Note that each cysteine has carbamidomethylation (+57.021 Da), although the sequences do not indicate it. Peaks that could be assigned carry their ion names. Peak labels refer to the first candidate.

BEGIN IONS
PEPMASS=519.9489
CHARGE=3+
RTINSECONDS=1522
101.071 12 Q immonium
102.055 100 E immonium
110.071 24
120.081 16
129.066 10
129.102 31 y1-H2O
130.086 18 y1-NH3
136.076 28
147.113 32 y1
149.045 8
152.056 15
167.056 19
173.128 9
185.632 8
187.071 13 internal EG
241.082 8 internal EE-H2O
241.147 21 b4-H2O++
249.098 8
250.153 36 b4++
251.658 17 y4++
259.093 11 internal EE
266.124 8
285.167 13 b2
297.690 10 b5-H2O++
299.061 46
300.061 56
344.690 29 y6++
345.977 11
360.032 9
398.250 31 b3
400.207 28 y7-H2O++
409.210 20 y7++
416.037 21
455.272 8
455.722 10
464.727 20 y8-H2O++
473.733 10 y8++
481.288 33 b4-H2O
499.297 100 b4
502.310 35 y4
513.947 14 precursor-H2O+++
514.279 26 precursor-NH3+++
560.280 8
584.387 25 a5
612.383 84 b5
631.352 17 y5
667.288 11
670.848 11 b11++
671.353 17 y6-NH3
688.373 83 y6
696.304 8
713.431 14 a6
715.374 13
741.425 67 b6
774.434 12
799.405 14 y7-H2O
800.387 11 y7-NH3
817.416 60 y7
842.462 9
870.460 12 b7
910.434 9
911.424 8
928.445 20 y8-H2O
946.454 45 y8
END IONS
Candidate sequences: {"RQITIEEGEQRAK": 0.99}
Mods: none
Formula: C64H112N22O23
Theoretical neutral mass: 1556.8271 Da
Bond coverage: 10 of 12
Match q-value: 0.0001
Residues the ladder does not order: R1-Q2, Q10-R11

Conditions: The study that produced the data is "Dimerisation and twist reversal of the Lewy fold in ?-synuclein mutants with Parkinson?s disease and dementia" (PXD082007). The biological material was derived from Homo sapiens. Conditions of this sample: material: brain; extract: sarkosyl-insoluble fraction; method: label-free LC-MS/MS, Q Exactive Plus. Digested with trypsin. Fragmentation was done with HCD.